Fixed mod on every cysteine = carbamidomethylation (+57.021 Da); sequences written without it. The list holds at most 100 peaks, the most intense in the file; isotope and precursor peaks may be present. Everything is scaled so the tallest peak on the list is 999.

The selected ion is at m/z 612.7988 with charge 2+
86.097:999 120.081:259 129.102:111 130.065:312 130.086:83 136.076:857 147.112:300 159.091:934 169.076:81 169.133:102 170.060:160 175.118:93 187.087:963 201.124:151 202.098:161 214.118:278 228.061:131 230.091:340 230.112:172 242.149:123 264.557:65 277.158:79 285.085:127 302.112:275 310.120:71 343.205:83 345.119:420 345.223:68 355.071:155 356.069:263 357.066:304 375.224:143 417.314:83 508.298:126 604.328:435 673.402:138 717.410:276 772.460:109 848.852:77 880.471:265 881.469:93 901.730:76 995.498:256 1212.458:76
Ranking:
- (+43.01)-WDYLTQVEK [99%]
Precursor error: +0.6 ppm; Matched intensity: 55%; Bonds covered: 6 of 8; Organism: Homo sapiens; Order taken from the database: T5-Q6, V7-E8
Explained peaks: 86.097 is immonium L/I; 129.102 is y1-H2O; 130.086 is y1-NH3; 136.076 is immonium Y; 147.112 is y1; 159.091 is immonium W; 202.098 is a1; 230.091 is b1; 230.112 is internal TQ; 345.119 is b2; 375.224 is y3; 604.328 is y5; 717.410 is y6; 880.471 is y7; 881.469 is y7 13C; 995.498 is y8

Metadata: The sample derives from Homo sapiens. Sample conditions: material: cultured cells; fraction: HILIC fraction 8. The enzyme used for digestion was trypsin. Fragmentation: HCD.